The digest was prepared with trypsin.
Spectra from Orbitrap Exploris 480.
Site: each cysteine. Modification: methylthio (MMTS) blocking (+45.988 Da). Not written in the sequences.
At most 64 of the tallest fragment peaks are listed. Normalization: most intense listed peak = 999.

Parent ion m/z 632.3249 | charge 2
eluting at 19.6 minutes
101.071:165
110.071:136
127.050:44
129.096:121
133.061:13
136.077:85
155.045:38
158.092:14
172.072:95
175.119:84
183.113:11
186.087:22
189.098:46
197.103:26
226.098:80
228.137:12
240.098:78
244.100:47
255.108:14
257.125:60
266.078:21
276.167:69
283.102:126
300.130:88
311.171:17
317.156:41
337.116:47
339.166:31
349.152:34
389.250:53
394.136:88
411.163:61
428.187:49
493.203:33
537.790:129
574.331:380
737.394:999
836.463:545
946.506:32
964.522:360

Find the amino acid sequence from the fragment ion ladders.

Since the precursor at m/z 632.3249 has charge 2+, its neutral mass is 1262.635 Da.

Start at 19.018 (water plus a proton) and follow the y series from the C-terminus:
y1 175.119: +156.101 = R
y2 276.167: +101.048 = T
y3 389.250: +113.083 = L/I
y5 574.331: +185.081 = tentatively A + N, or G + Q, order unknown
y6 737.394: +163.063 = Y
y7 836.463: +99.069 = V
y8 964.522: +128.059 = Q
Last y ion to whole peptide (MH+): 299.12 = a gap of unknown composition

b series, read from the N-terminus, starting from a proton (1.007):
b2 172.072: +171.065 = tentatively G + N, order unknown
b3 300.130: +128.058 = Q
b4 428.187: +128.057 = Q

Reading, N- to C-terminus: {171.065}QQVY{185.081}LTR (unresolved stretches are given as masses). Mass does not tell L from I, so L stands for either.

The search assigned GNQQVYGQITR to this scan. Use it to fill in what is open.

GN accounts for the 171.065 gap (calc. 171.064).
GQ accounts for the 185.081 gap (calc. 185.080).
Its calculated mass is 1262.637 Da, and the precursor gives 1262.635.

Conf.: 0.99
Peak assignments: 175.119 [y1]; 276.167 [y2]; 389.250 [y3]; 574.331 [y5]; 737.394 [y6]; 836.463 [y7]; 964.522 [y8]; 172.072 [b2]; 300.130 [b3]; 428.187 [b4]; 158.092 [y1-NH3]; 946.506 [y8-H2O]; 537.790 [y9-H2O²⁺]; 155.045 [b2-NH3]; 283.102 [b3-NH3]; 411.163 [b4-NH3]; 186.087 [internal GQ]; 257.125 [internal QQ]; 349.152 [internal YGQ]; 101.071 [immonium Q]; 136.077 [immonium Y]